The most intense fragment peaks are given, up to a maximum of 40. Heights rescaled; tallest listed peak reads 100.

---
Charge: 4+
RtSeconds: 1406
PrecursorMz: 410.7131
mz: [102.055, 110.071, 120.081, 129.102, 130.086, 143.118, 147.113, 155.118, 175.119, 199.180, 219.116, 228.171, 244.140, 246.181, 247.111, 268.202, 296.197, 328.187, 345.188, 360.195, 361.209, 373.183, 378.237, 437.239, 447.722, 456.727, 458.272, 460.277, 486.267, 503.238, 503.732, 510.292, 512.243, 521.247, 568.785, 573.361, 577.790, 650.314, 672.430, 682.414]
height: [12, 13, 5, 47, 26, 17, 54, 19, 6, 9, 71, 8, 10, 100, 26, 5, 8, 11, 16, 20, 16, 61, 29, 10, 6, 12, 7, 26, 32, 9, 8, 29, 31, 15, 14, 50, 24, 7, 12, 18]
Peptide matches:
- RSELLESLNKDAVK + a calcium ion in place of two protons (+37.947 Da) (site open) (confidence 40%)
Ions assigned: immonium E at 102.055, y1-H2O at 129.102, y1-NH3 at 130.086, y1 at 147.113, y2-H2O at 228.171, b2 at 244.140, y2 at 246.181, a3 at 345.188, b3 at 373.183, a4 at 458.272, b4 at 486.267, y9-H2O++ at 512.243, y9++ at 521.247, y10-H2O++ at 568.785, y10++ at 577.790

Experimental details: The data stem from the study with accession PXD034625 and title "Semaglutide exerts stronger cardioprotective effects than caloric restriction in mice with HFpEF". Species sampled: Mus musculus. The sample: material: blood plasma. The peptides result from digestion with trypsin. Note that fragmentation was by HCD.